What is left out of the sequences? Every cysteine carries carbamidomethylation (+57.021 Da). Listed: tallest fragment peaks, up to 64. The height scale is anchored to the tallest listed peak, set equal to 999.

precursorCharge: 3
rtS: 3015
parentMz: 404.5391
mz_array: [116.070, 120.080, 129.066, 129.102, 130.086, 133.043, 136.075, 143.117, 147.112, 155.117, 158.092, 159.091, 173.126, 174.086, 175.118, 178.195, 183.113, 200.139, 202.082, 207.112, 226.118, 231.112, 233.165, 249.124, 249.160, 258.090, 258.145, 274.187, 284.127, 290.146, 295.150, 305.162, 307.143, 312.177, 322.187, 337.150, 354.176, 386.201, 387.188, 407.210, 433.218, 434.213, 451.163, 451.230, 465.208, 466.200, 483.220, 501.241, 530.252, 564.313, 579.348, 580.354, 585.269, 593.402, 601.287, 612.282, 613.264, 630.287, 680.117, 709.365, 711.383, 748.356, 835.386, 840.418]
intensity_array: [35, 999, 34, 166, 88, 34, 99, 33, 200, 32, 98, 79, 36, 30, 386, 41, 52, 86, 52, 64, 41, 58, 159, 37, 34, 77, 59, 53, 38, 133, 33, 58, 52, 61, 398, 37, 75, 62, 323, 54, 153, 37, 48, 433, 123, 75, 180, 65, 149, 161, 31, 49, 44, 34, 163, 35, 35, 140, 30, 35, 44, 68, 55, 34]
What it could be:
1) ENKEFLEFR, probability 99%
Mods: none
Molecular formula: C55H82N14O17
Theoretical neutral mass: 1210.5982 Da
Cleavages seen: 6 of 8
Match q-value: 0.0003
Protein: Protein NipSnap homolog 2 (NIPSNAP2, O75323)
Protein positions: 146-154
Taxon: Homo sapiens
Precursor neutral mass: 1210.595 Da
Order taken from the database: E1-K3
Fragment assignments: 120.080: F immonium, 451.230: y3, 322.187: y2, 175.118: y1, 483.220: b4-H2O, 564.313: y4, 433.218: y3-H2O, 630.287: b5-H2O, 158.092: y1-NH3, 354.176: b3-H2O, 258.145: int KE, 305.162: y2-NH3, 711.383: y5, 226.118: y3++, 840.418: y6

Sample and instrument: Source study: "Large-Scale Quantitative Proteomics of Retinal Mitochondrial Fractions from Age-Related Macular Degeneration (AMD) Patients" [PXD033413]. Sample organism: Homo sapiens. Digestion protease: trypsin. Acquisition instrument: Orbitrap Fusion Lumos.